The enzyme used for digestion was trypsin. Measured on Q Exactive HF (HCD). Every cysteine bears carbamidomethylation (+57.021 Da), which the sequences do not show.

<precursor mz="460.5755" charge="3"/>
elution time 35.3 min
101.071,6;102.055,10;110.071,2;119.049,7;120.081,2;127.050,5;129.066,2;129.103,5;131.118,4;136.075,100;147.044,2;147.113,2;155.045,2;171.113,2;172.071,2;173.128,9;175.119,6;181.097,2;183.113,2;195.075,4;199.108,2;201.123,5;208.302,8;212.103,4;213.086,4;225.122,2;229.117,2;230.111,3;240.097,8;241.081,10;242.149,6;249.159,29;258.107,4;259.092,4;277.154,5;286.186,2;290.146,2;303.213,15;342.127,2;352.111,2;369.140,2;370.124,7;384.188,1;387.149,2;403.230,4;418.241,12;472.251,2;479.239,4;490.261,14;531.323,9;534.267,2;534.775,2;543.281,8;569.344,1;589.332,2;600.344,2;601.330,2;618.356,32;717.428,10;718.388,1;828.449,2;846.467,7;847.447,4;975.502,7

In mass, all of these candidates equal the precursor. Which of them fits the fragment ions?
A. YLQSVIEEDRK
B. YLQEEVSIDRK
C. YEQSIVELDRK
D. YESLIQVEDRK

Answer: B, YLQEEVSIDRK. How many b and y ions match? 5 for A, 9 for B, 4 for C and 3 for D.

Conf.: near certain, 99%
Explained peaks:
101.071,Imm-Q
102.055,Imm-E
129.103,y1-H2O
136.075,Imm-Y
147.113,y1
173.128,SI-CO internal
183.113,SI-H2O internal
201.123,SI internal
229.117,EV internal
230.111,QE-CO internal
240.097,QE-H2O internal
241.081,EE-H2O internal
242.149,LQ internal
249.159,a2
258.107,QE internal
259.092,EE internal
277.154,b2
286.186,y2-NH3
303.213,y2
369.140,QEE-H2O internal
387.149,QEE internal
418.241,y3
472.251,SIDR internal
531.323,y4
543.281,y9-H2O++
600.344,y5-H2O
601.330,y5-NH3
618.356,y5
717.428,y6
828.449,y7-H2O
846.467,y7
975.502,y8